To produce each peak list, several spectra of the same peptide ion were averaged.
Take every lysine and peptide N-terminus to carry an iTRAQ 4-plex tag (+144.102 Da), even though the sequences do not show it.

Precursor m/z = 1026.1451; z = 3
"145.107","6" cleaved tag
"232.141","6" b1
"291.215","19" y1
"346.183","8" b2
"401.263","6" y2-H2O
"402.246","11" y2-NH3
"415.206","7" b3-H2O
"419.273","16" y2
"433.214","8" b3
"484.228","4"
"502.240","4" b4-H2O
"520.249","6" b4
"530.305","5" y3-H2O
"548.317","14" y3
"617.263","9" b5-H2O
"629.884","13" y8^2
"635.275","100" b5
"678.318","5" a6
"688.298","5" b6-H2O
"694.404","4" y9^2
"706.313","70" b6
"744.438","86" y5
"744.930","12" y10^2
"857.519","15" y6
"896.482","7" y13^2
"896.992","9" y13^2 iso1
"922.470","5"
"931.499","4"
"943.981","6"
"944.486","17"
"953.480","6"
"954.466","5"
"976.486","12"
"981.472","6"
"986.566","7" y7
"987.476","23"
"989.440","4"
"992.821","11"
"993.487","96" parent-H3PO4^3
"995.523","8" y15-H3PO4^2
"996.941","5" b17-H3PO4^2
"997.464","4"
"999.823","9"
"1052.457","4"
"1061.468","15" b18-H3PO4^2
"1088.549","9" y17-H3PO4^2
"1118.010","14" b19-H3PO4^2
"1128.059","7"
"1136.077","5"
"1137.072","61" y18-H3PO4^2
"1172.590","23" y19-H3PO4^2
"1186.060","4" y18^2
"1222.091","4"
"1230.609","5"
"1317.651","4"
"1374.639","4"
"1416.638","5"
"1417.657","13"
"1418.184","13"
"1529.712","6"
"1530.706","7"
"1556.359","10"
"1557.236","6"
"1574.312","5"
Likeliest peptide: SNSSDAPGEES(+79.97)SSETEKEIPVEQK
Est. probability: 0.65
Other candidates: SNSSDAPGEESS(+79.97)SETEKEIPVEQK (confidence 0.15); SNSSDAPGEESSS(+79.97)ETEKEIPVEQK (confidence 0.15)
Same sequence; the site is what is uncertain.
Source protein: Nucleolar RNA helicase 2 (Ddx21, Q9JIK5); Protein positions: 233-256

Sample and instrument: Organism of origin: Mus musculus. Acquired with HCD fragmentation.